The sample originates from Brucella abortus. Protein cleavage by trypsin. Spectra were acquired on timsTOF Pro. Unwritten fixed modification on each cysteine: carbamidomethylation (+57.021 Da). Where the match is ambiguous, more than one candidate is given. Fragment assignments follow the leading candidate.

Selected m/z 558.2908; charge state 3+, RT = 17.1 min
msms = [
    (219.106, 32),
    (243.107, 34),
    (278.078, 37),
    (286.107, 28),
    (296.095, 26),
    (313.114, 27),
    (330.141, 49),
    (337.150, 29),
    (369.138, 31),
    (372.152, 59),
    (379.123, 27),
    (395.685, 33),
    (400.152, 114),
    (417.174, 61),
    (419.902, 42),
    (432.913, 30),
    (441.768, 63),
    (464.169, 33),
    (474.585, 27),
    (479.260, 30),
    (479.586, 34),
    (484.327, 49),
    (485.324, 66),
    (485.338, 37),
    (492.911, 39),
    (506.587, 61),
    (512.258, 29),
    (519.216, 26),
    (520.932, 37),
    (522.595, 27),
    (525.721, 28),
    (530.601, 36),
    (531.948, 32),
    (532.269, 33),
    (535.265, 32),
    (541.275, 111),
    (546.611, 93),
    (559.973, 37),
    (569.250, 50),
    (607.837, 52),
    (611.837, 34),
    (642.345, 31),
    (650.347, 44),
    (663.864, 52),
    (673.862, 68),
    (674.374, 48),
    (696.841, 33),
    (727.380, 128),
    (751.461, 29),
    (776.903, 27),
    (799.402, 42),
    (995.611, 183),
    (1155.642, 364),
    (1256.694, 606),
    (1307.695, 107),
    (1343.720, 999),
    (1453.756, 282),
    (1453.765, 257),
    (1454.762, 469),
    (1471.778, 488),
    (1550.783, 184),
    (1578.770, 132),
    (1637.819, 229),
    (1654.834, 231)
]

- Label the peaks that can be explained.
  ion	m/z
internal NQ	243.107
b(3)-NH3	313.114
b(3)	330.141
b(4)	417.174
y(7)²⁺	441.768
y(4)	484.327
y(12)-H2O²⁺	727.380
y(6)-NH3	751.461
y(8)	995.611
y(9)	1155.642
y(10)	1256.694
y(11)	1343.720
y(12)-H2O	1453.765
y(12)-NH3	1454.762
y(12)	1471.778

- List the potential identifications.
  SNQSTCINQRPLVR
Probability: 99%
Close rivals: none found